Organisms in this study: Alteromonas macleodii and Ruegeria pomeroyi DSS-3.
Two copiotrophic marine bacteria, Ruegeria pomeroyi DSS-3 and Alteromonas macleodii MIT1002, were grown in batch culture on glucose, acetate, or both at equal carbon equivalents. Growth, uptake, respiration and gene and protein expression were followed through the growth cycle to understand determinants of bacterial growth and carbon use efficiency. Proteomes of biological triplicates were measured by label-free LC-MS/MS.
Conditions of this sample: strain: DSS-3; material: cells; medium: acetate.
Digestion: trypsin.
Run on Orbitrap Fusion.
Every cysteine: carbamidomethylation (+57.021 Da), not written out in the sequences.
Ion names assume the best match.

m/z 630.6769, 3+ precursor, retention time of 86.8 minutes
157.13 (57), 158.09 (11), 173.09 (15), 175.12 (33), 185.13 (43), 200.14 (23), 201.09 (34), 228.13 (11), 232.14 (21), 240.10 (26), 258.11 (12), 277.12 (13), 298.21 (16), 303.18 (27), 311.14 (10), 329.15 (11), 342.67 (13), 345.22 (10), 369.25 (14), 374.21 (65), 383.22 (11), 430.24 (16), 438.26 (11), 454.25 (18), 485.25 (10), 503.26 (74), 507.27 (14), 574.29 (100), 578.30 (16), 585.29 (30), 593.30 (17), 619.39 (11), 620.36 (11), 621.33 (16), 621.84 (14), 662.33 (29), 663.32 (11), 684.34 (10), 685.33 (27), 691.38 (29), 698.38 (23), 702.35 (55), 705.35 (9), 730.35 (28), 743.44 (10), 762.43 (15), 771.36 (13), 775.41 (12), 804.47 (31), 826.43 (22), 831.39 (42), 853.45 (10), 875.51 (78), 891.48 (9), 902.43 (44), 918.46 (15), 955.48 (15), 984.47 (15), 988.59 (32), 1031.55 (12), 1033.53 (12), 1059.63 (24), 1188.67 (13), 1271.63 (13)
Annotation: y1 +R = 175.12 | y2 +G = 232.14 | y3 +A = 303.18 | y4 +A = 374.21 | y5 +E = 503.26 | y6 +A = 574.29 | y7 +Q = 702.35 | y8 +E = 831.39 | y9 +A = 902.43 | y13 = 1271.63 | y17^2 = 853.45 | b2 +AL = 185.13 | b3 +L = 298.21 | b4 +A = 369.25 | b6 +IH = 619.39 | b8 +GQ = 804.47 | b9 +A = 875.51 | b9^2 = 438.26 | b10 +L = 988.59 | b11 +A = 1059.63 | b12 +E = 1188.67 | y1-NH3 = 158.09 | y5-H2O = 485.25 | y7-H2O = 684.34 | y7-NH3 = 685.33 | y7-H2O^2 = 342.67 | a2 = 157.13 | int(AE-CO) = 173.09 | int(AE) = 201.09 | int(EQ-H2O) = 240.10 | int(EQ) = 258.11 | int(AEQ-H2O) = 311.14 | int(AEQ) = 329.15
Best candidate: ALLAIHGQALAEQAEAAGR
Certainty: 99%
Theoretical neutral mass: 1889.0119 Da
Mass error: -1.6 ppm
Intensity explained: 67%
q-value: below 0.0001
From protein: Homoserine dehydrogenase (hom, Q5LSN3)
Organism: Ruegeria pomeroyi
Order not fixed by the main ion series: A1-L2, I5-H6, G7-Q8
Looks chimeric with: AAHEIAPDLLMPAGCPTK, 3+, precursor 631.32. Ions: y3 = 345.22 | b6 = 593.30 | y7 = 730.35 | b9 = 918.46 | b10 = 1031.55